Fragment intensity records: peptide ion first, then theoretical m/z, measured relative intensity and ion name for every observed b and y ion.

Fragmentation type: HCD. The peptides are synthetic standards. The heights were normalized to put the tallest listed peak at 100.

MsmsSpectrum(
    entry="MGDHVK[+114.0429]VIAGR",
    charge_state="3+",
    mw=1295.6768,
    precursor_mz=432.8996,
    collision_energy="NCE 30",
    msms={
    175.119: (12, "y1"),
    189.069: (3, "b2"),
    208.634: (3, "y4²⁺"),
    232.140: (16, "y2"),
    303.178: (70, "y3"),
    379.238: (4, "y6²⁺"),
    391.684: (8, "b6²⁺"),
    416.262: (79, "y4"),
    428.772: (5, "y7²⁺"),
    441.155: (11, "b4"),
    441.219: (3, "b7²⁺"),
    497.301: (35, "y8²⁺"),
    515.330: (52, "y5"),
    540.224: (15, "b5"),
    554.815: (32, "y9²⁺"),
    583.325: (100, "y10²⁺"),
    757.468: (32, "y6"),
    782.361: (8, "b6"),
    856.536: (16, "y7"),
    881.430: (5, "b7")
}
)

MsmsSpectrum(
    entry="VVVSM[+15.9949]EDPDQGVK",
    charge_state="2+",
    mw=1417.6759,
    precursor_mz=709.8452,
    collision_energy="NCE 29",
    msms={
    147.113: (5, "y1"),
    199.144: (100, "b2"),
    298.213: (14, "b3"),
    303.203: (5, "y3"),
    431.261: (13, "y4"),
    517.727: (19, "y9²⁺"),
    561.243: (28, "y10²⁺"),
    610.777: (34, "y11²⁺"),
    643.341: (75, "y6"),
    758.368: (27, "y7"),
    887.411: (37, "y8"),
    1034.446: (24, "y9"),
    1121.478: (95, "y10"),
    1220.546: (57, "y11")
}
)

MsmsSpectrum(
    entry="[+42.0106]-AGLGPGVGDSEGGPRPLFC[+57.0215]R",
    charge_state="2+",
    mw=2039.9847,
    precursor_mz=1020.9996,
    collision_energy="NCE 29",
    msms={
    175.119: (8, "y1"),
    284.160: (6, "b3"),
    335.150: (3, "y2"),
    341.182: (8, "b4"),
    438.235: (1, "b5"),
    482.218: (2, "y3"),
    495.256: (3, "b6"),
    594.325: (2, "b7"),
    594.801: (2, "y10²⁺"),
    595.302: (3, "y4"),
    638.317: (100, "y11²⁺"),
    675.326: (1, "b15²⁺"),
    692.355: (13, "y5"),
    695.830: (2, "y12²⁺"),
    724.341: (2, "y13²⁺"),
    773.875: (1, "y14²⁺"),
    850.912: (6, "y16²⁺"),
    879.423: (6, "y17²⁺"),
    935.965: (2, "y18²⁺"),
    945.509: (1, "y7"),
    964.476: (4, "y19²⁺"),
    1059.552: (2, "y9"),
    1275.626: (1, "y11"),
    1349.644: (3, "b15")
}
)

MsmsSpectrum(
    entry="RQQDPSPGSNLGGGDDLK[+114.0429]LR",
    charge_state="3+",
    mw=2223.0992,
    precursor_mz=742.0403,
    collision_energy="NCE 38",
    msms={
    175.119: (20, "y1"),
    285.167: (5, "b2"),
    288.203: (11, "y2"),
    313.156: (1, "b5²⁺"),
    356.672: (2, "b6²⁺"),
    413.226: (8, "b3"),
    433.709: (2, "b8²⁺"),
    522.775: (2, "y9²⁺"),
    528.253: (92, "b4"),
    530.341: (13, "y3"),
    590.789: (2, "b11²⁺"),
    625.305: (4, "b5"),
    643.425: (32, "y4"),
    712.337: (74, "b6"),
    758.452: (26, "y5"),
    866.411: (9, "b8"),
    873.479: (8, "y6"),
    930.500: (14, "y7"),
    953.444: (11, "b9"),
    970.477: (4, "y18²⁺"),
    987.522: (33, "y8"),
    1044.543: (100, "y9"),
    1067.486: (28, "b10"),
    1157.627: (13, "y10"),
    1180.571: (3, "b11"),
    1237.592: (2, "b12"),
    1271.670: (3, "y11"),
    1415.724: (2, "y13")
}
)

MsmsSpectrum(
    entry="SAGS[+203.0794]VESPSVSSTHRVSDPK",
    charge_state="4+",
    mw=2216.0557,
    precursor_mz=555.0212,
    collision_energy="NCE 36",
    msms={
    147.113: (10, "y1"),
    159.076: (23, "b2"),
    216.098: (10, "b3"),
    244.166: (100, "y2"),
    446.225: (2, "y4"),
    606.820: (1, "y11²⁺"),
    650.336: (2, "y12²⁺"),
    698.863: (14, "y13²⁺"),
    701.394: (2, "y6"),
    742.379: (9, "y14²⁺"),
    806.900: (10, "y15²⁺"),
    838.453: (2, "y7"),
    856.434: (2, "y16²⁺"),
    886.427: (2, "b16²⁺"),
    939.501: (2, "y8"),
    1026.533: (2, "y9"),
    1113.565: (5, "y10"),
    1299.665: (2, "y12"),
    1396.718: (3, "y13"),
    1612.792: (3, "y15")
}
)

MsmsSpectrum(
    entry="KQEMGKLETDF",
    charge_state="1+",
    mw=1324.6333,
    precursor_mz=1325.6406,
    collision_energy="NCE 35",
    msms={
    166.086: (2, "y1"),
    257.161: (13, "b2"),
    281.113: (3, "y2"),
    382.161: (3, "y3"),
    386.203: (27, "b3"),
    517.244: (28, "b4"),
    574.265: (29, "b5"),
    624.288: (3, "y5"),
    702.360: (100, "b6"),
    752.383: (26, "y6"),
    809.404: (35, "y7"),
    815.444: (59, "b7"),
    940.444: (19, "y8"),
    944.487: (58, "b8"),
    1045.535: (21, "b9"),
    1069.487: (12, "y9"),
    1160.562: (36, "b10"),
    1197.546: (4, "y10")
}
)

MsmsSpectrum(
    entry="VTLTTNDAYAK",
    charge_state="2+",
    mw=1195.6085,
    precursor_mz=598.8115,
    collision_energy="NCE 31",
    msms={
    147.113: (8, "y1"),
    201.123: (64, "b2"),
    218.150: (12, "y2"),
    314.207: (1, "b3"),
    381.213: (18, "y3"),
    391.688: (2, "y7²⁺"),
    415.255: (6, "b4"),
    442.211: (4, "y8²⁺"),
    452.250: (23, "y4"),
    498.753: (5, "y9²⁺"),
    567.277: (9, "y5"),
    681.320: (24, "y6"),
    782.368: (64, "y7"),
    883.416: (100, "y8"),
    979.473: (5, "b9"),
    996.500: (60, "y9"),
    1097.547: (13, "y10")
}
)

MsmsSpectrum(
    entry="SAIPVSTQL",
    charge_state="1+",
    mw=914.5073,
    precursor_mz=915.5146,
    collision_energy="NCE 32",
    msms={
    159.076: (5, "b2"),
    260.160: (30, "y2"),
    272.160: (17, "b3"),
    361.208: (11, "y3"),
    369.213: (22, "b4"),
    448.240: (13, "y4"),
    468.282: (7, "b5"),
    547.309: (3, "y5"),
    555.314: (3, "b6"),
    644.361: (100, "y6"),
    656.361: (2, "b7"),
    757.445: (8, "y7")
}
)